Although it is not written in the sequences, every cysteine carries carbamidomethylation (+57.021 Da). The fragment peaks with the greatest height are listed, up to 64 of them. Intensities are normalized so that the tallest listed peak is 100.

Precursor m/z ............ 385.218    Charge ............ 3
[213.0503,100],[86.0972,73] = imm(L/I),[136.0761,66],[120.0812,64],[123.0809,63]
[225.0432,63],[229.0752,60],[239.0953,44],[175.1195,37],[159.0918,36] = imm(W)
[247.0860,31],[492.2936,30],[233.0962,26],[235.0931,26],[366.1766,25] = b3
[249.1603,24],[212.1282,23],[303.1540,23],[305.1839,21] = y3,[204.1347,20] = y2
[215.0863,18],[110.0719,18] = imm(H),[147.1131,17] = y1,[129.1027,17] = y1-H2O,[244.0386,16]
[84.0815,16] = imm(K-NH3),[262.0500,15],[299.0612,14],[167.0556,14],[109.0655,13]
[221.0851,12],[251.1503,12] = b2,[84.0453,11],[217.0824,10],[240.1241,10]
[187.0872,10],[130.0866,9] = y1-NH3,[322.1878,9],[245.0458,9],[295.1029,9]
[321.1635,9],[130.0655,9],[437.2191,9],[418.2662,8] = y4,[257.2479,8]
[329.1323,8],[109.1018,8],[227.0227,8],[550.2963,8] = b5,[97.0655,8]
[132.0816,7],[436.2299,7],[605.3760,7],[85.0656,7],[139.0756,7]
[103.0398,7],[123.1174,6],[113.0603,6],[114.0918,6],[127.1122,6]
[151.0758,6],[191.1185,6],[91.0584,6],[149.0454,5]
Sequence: LHDLAWITGK (firm, 99%)
Elemental formula: C54H84N14O14 | Matched intensity: 22% | Cleavages seen: 7 of 9 | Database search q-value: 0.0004 | Protein: Putative NADH-quinone oxidoreductase, subunit G (NITMOv2_0163, A0A0K2G6N0) | Protein positions: 544-553 | Taxon: Nitrospira moscoviensis | Neutral mass: 1152.632 Da

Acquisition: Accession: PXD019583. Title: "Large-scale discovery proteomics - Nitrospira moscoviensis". Species sampled: Nitrospira moscoviensis. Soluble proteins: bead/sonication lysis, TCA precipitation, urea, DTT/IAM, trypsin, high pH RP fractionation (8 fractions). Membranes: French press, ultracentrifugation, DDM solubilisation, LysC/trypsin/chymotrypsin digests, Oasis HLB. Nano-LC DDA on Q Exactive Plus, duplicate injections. Sample conditions: strain: M-1; genome: NZ_CP011801.1; material: cells; medium: NOB mineral salts medium with nitrite; setting: membrane bioreactor, steady state; extract: membrane protein fraction (DDM solubilised). Cleaved with trypsin.